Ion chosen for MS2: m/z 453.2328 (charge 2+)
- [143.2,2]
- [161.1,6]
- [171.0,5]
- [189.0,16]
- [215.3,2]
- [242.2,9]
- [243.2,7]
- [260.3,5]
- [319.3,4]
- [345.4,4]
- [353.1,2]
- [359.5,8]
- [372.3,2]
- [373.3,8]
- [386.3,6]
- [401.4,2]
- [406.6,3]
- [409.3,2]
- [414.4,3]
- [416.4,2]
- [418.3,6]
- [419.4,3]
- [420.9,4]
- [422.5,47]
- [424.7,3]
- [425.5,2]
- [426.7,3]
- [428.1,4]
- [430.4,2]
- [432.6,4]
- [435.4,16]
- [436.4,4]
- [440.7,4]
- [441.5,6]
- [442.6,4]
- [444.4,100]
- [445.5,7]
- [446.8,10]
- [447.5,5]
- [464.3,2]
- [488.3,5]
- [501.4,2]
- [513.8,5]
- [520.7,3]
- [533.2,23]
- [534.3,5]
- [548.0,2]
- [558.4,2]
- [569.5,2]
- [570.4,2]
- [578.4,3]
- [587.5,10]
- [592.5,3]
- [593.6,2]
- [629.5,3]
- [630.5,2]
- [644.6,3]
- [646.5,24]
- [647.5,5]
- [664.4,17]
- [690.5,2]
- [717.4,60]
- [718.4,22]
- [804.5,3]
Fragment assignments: 161.1 a2; 189.0 b2; 242.2 b3-H2O; 260.3 b3; 319.3 y3; 359.5 y7++; 373.3 b4; 418.3 y4; 444.4 precursor-H2O++; 488.3 b5; 533.2 y5; 534.3 y5 isotope; 569.5 b6-H2O; 587.5 b6; 646.5 y6; 647.5 y6 isotope; 717.4 y7; 718.4 y7 isotope; 804.5 y8
Assignment: TSALDVGDK
Probability correct: 0.99
Calculated monoisotopic mass: 904.4502 Da; Intensity explained: 59%; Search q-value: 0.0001; Measured neutral mass: 904.451 Da

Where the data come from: The study's record names Bathymodiolus thermophilus and Bathymodiolus azoricus. enzyme=trypsin. Fragment masses are of low resolution, good to about 0.5 m/z.